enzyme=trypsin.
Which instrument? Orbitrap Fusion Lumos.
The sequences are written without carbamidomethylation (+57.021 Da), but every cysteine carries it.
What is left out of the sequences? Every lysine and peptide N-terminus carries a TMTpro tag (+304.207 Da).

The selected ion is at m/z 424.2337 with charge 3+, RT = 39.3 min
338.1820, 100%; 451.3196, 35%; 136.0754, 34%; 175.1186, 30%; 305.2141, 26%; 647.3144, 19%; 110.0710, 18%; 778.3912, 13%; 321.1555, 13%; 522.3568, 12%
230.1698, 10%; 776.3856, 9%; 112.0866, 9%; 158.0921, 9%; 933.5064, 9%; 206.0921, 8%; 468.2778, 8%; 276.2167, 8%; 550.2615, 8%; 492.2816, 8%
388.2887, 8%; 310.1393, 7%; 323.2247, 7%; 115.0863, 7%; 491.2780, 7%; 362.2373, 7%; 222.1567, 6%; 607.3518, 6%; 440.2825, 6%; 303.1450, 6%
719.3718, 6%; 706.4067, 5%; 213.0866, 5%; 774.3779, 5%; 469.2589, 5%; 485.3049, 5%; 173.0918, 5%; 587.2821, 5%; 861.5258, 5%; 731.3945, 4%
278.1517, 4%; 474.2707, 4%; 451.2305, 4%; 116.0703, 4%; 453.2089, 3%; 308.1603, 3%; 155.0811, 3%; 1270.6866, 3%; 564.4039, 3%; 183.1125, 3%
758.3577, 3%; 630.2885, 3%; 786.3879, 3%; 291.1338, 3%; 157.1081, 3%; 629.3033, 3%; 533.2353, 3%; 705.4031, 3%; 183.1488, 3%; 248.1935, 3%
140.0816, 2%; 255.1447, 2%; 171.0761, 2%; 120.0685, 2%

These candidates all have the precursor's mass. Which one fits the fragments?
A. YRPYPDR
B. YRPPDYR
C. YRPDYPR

B, i.e. YRPPDYR.

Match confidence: very strong, 99%
Peak labels: immonium R-NH3 at 112.0866 | immonium Y at 136.0754 | y1-H2O at 157.1081 | y1-NH3 at 158.0921 | y1 at 175.1186 | int. PD at 213.0866 | whole tag at 305.2141 | int. PPD at 310.1393 | y2-NH3 at 321.1555 | y2 at 338.1820 | a1 at 440.2825 | y3 at 453.2089 | b1 at 468.2778 | y4-NH3 at 533.2353 | y4 at 550.2615 | b2-NH3 at 607.3518 | y5-H2O at 629.3033 | y5-NH3 at 630.2885 | y5 at 647.3144 | y6-NH3 at 786.3879 | b5 at 933.5064 | prec at 1270.6866